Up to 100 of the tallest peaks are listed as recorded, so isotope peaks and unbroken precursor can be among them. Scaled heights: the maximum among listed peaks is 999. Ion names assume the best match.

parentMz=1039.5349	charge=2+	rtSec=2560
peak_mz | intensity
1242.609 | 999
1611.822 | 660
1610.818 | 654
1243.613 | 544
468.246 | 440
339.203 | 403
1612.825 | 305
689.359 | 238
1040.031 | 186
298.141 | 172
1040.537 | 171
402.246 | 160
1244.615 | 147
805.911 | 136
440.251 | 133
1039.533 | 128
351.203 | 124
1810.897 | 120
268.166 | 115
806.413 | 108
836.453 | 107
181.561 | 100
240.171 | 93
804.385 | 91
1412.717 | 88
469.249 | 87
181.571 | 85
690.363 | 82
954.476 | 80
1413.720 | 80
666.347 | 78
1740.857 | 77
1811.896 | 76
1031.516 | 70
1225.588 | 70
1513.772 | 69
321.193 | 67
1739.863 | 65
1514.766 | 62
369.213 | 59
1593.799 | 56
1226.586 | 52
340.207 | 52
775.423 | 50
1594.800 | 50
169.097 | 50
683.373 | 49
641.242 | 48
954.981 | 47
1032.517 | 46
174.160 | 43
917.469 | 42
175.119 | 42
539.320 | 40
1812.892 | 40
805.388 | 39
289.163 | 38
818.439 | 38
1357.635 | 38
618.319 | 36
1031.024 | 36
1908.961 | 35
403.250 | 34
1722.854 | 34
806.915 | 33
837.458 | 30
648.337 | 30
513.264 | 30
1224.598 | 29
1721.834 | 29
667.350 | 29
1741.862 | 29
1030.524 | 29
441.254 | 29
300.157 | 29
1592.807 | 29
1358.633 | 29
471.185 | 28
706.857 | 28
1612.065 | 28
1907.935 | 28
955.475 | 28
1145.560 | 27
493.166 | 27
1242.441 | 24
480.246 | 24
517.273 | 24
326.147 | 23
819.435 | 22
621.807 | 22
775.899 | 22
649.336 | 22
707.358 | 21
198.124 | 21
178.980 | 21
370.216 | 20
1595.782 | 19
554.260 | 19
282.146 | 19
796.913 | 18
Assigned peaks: 175.119: y1 +R, 289.163: y2 +N, 402.246: y3 +I, 517.273: y4 +D, 618.319: y5 +T, 689.359: y6 +A, 804.385: y7 +D, 917.469: y8 +L, 1031.516: y9 +N, 1145.560: y10 +N, 1242.609: y11 +P, 621.807: y11 2+, 1412.717: y12 +K(ac), 706.857: y12 2+, 1513.772: y13 +T, 1610.818: y14 +P, 805.911: y14 2+, 1739.863: y15 +E, 1810.897: y16 +A, 1907.935: y17 +P, 954.476: y17 2+, 268.166: b2 +K(ac)P, 339.203: b3 +A, 468.246: b4 +E, 666.347: b6 +PT, 836.453: b7 +K(ac), 1224.598: y11-H2O, 1225.588: y11-NH3, 1592.807: y14-H2O, 1593.799: y14-NH3, 796.913: y14-H2O 2+, 1721.834: y15-H2O, 321.193: b3-H2O, 648.337: b6-H2O, 818.439: b7-H2O, 240.171: a2, 440.251: a4, 1030.524: parent-H2O 2+, 1039.533: parent 2+, 169.097: internal-PA, 298.141: internal-PAE, 300.157: internal-LDA, 326.147: internal-PNN, 351.203: internal-PTK(ac)-H2O, 369.213: internal-PTK(ac), 554.260: internal-PNNLD, 340.207: b3 isotope, 370.216: internal-PTK(ac) isotope, 403.250: y3 isotope, 441.254: a4 isotope, 469.249: b4 isotope, 649.336: b6-H2O isotope, 667.350: b6 isotope, 690.363: y6 isotope, 707.358: y12 2+ isotope, 805.388: y7 isotope, 806.413: y14 2+ isotope, 806.915: y14 2+ 2nd isotope, 819.435: b7-H2O isotope, 837.458: b7 isotope, 954.981: y17 2+ isotope, 955.475: y17 2+ 2nd isotope, 1031.024: parent-H2O 2+ isotope, 1032.517: y9 isotope, 1040.031: parent 2+ isotope, 1040.537: parent 2+ 2nd isotope, 1226.586: y11-NH3 isotope, 1243.613: y11 isotope, 1244.615: y11 2nd isotope, 1413.720: y12 isotope, 1514.766: y13 isotope, 1594.800: y14-NH3 isotope, 1611.822: y14 isotope, 1612.825: y14 2nd isotope, 1740.857: y15 isotope, 1741.862: y15 2nd isotope, 1811.896: y16 isotope, 1812.892: y16 2nd isotope
Peptide: K(ac)PAEPTK(ac)PNNLDATDINR
Match probability: 0.90
Modifications: acetylation on K1 and acetylation on K7
Calculated monoisotopic mass: 2077.0440 Da
Error: +5.4 ppm
Share of listed intensity explained: 91%
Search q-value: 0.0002
Species: Saccharomyces cerevisiae
Observed mass: 2077.055 Da
Order not shown by the fragments: none

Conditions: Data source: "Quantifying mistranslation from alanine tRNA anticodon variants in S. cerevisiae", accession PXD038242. Organism(s): Saccharomyces cerevisiae. Experimental condition: material: cells; medium: medium lacking leucine and uracil. Digest: trypsin. MS/MS on Orbitrap Eclipse, fragmentation by HCD.